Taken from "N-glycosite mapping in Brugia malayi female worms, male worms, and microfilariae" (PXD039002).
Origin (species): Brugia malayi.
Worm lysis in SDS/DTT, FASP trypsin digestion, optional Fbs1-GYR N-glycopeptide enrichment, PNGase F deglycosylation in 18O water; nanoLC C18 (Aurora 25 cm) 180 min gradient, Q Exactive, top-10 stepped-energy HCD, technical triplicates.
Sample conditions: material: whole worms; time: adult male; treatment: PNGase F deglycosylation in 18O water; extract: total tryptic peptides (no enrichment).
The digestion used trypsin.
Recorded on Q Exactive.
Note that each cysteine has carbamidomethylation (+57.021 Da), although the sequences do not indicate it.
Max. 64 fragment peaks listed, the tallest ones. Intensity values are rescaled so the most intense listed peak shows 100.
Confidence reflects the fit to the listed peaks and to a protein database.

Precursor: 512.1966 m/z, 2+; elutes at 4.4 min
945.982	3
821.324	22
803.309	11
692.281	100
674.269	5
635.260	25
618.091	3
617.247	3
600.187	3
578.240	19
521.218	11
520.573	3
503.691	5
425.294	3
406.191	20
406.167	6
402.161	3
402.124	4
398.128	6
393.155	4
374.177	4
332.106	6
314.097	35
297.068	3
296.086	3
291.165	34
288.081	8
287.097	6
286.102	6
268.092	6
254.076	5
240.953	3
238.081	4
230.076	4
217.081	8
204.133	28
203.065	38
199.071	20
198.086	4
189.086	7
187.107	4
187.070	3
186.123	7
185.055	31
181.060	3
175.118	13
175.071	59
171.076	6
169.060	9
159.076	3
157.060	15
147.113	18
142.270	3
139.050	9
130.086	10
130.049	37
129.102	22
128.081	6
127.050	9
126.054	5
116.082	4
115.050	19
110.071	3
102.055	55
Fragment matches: immonium E = 102.055; GG internal = 115.050; y1-18 = 129.102; y1-17 = 130.086; y1 = 147.113; EG-28 internal = 159.076; EG-18 internal = 169.060; a2 = 175.071; b2-18 = 185.055; y2-18 = 186.123; EG internal = 187.070; y2-17 = 187.107; SE-28 internal = 189.086; SE-18 internal = 199.071; b2 = 203.065; y2 = 204.133; SE internal = 217.081; GGN(+0.98) internal = 230.076; GGGN(+0.98) internal = 287.097; GN(+0.98)D internal = 288.081; y3 = 291.165; b3-18 = 314.097; b3 = 332.106; y9-18^2+ = 402.161; y4 = 406.191; y5 = 521.218; y6 = 578.240; b7-18 = 600.187; y7-18 = 617.247; y7 = 635.260; y8-18 = 674.269; y8 = 692.281; y9-18 = 803.309; y9 = 821.324
Rank 1: DSEGGGN(+0.98)DSGK 0.99
Formula: C37H58N12O22 | Calculated monoisotopic mass: 1022.3789 Da | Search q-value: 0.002 | Precursor neutral mass: 1022.379 Da | Order not fixed by the main ion series: D1-S2